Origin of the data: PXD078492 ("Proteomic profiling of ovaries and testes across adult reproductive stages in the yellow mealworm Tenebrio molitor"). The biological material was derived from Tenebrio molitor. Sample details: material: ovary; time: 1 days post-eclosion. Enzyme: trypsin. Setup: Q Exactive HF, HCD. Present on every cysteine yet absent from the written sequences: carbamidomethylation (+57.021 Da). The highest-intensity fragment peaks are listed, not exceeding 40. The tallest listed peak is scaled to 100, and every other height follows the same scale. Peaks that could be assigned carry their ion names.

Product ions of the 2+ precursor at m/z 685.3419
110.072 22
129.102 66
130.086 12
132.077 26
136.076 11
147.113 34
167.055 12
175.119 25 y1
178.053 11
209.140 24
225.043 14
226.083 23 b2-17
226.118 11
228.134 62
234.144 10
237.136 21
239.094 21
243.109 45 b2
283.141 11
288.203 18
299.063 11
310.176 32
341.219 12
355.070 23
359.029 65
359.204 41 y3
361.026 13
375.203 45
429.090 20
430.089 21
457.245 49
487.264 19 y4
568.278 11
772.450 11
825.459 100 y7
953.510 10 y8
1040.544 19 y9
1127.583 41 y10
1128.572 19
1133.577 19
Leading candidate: NQSSQPQIQPSR
Confidence: 99%
Calculated monoisotopic mass: 1368.6746 Da | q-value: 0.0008 | Protein match: Uncharacterized protein (GEV33_008379, A0A8J6HHP4) | Order not shown by the fragments: N1-Q2, P6-I8, P10-S11